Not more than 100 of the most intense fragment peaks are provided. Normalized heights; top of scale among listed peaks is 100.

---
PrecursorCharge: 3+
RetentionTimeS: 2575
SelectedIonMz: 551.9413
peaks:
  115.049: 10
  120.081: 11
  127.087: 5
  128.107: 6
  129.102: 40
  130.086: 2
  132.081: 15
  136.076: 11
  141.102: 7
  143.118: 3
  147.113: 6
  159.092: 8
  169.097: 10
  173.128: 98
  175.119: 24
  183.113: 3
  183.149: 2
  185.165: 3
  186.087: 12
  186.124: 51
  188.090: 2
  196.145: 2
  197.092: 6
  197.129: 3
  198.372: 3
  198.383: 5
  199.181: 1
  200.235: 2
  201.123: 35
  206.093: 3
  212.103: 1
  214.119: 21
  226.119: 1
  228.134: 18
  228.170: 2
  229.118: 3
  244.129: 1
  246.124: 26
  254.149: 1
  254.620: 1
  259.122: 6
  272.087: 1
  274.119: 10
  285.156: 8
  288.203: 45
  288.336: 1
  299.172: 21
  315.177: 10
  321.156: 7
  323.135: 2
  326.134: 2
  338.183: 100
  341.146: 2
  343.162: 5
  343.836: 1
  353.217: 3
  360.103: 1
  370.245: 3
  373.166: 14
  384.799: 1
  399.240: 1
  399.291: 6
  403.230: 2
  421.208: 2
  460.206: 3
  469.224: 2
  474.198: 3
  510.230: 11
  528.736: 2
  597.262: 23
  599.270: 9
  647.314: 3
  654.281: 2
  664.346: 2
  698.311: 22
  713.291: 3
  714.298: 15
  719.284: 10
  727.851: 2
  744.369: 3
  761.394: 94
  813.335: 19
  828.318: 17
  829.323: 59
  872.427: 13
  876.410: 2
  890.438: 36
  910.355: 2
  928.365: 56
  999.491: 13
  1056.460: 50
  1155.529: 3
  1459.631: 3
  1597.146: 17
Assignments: 175.119 y1 | 338.183 y2 | 510.230 y4 | 597.262 y5 | 698.311 y6 | 813.335 y7 | 928.365 y8 | 1056.460 y9 | 528.736 y9^2 | 1155.529 y10 | 201.123 b2 | 321.156 y2-NH3 | 341.146 y6-NH3^2 | 910.355 y8-H2O | 183.113 b2-H2O | 173.128 a2 | 285.156 internal NAV | 299.172 internal LNA | 460.206 internal KDDT | 136.076 Y immonium
Proposed peptides:
1. SLLNAVKDDTSGDYR (99%)
Molecular formula: C69H112N20O27 | Calculated monoisotopic mass: 1652.8006 Da | Explained intensity: 41% | Bond coverage: 10 of 14

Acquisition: Organism: Schistosoma mansoni. Recorded for this sample: material: esophageal fragment; time: adult, 45 days after mouse infection. Digest: trypsin.